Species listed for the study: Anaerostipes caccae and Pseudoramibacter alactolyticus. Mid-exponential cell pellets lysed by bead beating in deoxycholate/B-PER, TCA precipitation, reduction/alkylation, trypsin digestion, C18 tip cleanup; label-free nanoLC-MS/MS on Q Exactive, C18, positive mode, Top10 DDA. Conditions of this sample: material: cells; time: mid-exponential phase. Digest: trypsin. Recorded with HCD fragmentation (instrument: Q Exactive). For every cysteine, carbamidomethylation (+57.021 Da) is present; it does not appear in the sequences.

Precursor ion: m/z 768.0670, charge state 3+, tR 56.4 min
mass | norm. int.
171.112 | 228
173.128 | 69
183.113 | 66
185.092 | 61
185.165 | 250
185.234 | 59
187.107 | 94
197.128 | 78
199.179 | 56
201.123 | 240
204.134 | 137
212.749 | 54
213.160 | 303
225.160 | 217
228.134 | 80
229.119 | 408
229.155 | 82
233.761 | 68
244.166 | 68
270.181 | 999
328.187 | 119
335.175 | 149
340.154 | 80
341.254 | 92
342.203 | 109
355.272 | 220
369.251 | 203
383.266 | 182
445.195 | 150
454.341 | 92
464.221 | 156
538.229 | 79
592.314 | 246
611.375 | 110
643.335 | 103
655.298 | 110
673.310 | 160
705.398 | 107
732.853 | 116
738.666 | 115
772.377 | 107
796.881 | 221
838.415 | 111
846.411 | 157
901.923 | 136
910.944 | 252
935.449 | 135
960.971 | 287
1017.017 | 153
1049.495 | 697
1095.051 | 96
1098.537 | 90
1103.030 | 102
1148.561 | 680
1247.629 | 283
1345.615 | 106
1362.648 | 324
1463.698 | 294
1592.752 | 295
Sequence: IGVLVEVETDVVNDDIKEMGK
Reliability: firm
Other contenders: -
Modified residues: none
Calculated mass: 2301.1774 Da
Error: +0.8 ppm
Share of listed intensity explained: 77%
Bonds covered: 18 of 20
Observed mass: 2301.179 Da
Order not fixed by the main ion series: G20-K21
Fragment annotation:
204.134 → y2
335.175 → y3
464.221 → y4
592.314 → y5
705.398 → y6
935.449 → y8
1049.495 → y9
1148.561 → y10
1247.629 → y11
1362.648 → y12
1463.698 → y13
1592.752 → y14
796.881 → y14 2+
846.411 → y15 2+
910.944 → y16 2+
1017.017 → y18 2+
1095.051 → y20 2+
171.112 → b2
270.181 → b3
383.266 → b4
611.375 → b6
187.107 → y2-NH3
1345.615 → y12-NH3
673.310 → y12-NH3 2+
901.923 → y16-H2O 2+
355.272 → a4
185.165 → int. VL-CO
201.123 → int. VE-CO
213.160 → int. VL
229.119 → int. VE
328.187 → int. VEV
342.203 → int. LVE
369.251 → int. GVLV
445.195 → int. VETD